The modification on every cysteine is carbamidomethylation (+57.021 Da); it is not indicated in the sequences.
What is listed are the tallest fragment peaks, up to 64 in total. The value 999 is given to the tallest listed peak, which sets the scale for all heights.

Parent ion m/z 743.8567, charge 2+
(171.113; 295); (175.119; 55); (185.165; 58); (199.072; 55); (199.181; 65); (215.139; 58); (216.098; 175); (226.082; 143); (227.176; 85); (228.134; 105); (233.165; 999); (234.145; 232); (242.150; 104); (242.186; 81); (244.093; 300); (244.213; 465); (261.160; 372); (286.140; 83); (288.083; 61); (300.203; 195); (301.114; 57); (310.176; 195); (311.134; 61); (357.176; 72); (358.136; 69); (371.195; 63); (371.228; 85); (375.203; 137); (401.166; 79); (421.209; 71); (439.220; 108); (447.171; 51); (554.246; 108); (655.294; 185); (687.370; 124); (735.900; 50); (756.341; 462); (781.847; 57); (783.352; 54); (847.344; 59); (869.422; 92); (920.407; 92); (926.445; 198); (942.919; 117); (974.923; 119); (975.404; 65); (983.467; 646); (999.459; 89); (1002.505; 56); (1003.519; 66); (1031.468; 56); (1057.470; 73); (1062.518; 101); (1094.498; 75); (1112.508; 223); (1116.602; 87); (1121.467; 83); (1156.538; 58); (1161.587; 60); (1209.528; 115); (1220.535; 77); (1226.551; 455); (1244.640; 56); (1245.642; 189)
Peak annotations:
  310.176 y2 +YK
  439.220 y3 +E
  554.246 y4 +D
  655.294 y5 +T
  756.341 y6 +T
  869.422 y7 +I
  926.445 y8 +G
  983.467 y9 +G
  1112.508 y10 +E
  1226.551 y11 +N
  261.160 b2 +FL
  375.203 b3 +N
  421.209 y3-H2O
  1094.498 y10-H2O
  1209.528 y11-NH3
  1031.468 b10-NH3
  233.165 a2
  171.113 internal-GI
  215.139 internal-IT
  216.098 internal-NE-CO
  226.082 internal-NE-H2O
  228.134 internal-LN
  244.093 internal-NE
  301.114 internal-NEG
  357.176 internal-LNE
  358.136 internal-NEGG
  447.171 internal-TTDE
Candidate: FLNEGGITTDEYK 99%
Chemical formula: C66H99N15O24
Calculated monoisotopic mass: 1485.6987 Da
Error: +0.1 ppm
Share of listed intensity explained: 62%
Cleavages seen: 10 of 12
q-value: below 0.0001
Protein: p21-activated kinase (EHI_148280, A0A8U0WPI5)
Protein positions: 115-127
Protein's organism: Entamoeba histolytica
Observed mass: 1485.699 Da

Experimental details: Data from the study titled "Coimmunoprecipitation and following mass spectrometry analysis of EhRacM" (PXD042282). Species sampled: Entamoeba histolytica HM-1:IMSS. The sample: strain: HM-1:IMSS; material: trophozoites; genotype: empty vector (pEhEx-HA mock); treatment: DSP crosslinking; medium: BIS medium; extract: anti-HA co-immunoprecipitation eluate. Digestion protease: trypsin. Instrument | Orbitrap Fusion Lumos.